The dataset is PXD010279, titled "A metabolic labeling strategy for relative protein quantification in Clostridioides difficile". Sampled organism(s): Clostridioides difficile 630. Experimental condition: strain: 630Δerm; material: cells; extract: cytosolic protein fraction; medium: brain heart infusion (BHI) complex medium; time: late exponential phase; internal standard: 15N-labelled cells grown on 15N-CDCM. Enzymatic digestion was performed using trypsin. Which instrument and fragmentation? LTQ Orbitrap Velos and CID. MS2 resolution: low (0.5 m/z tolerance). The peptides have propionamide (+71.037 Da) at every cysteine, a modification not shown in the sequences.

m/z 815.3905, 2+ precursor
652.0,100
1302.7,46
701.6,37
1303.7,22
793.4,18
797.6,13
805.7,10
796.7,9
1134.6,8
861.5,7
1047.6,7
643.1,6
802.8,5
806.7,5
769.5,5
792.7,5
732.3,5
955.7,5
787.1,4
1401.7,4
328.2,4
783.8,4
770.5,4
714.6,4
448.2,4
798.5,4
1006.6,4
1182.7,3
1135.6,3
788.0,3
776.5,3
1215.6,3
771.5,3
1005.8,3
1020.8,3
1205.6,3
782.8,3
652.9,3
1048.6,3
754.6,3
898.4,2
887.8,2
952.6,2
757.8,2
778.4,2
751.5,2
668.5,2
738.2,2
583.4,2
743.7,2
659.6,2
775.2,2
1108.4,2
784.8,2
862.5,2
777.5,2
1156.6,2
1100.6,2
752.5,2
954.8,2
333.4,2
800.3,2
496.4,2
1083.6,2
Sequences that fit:
#1 VEVPASWENAVDADK (prob. 99%)
Formula: C71H108N18O26; Calculated monoisotopic mass: 1628.7682 Da; Precursor mass error: -1.1 ppm; Explained intensity: 63%; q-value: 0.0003; Taxon: Clostridioides difficile; Measured neutral mass: 1628.766 Da
Fragment assignments:
333.4	y3
448.2	y4
732.3	y7
861.5	y8
1047.6	y9
1134.6	y10
1205.6	y11
1302.7	y12
652.0	y12^2+
1401.7	y13
701.6	y13^2+
328.2	b3
496.4	b5
583.4	b6
769.5	b7
898.4	b8
1083.6	b10
1182.7	b11
751.5	b7-18
862.5	y8 M+1
1048.6	y9 M+1
1135.6	y10 M+1
1303.7	y12 M+1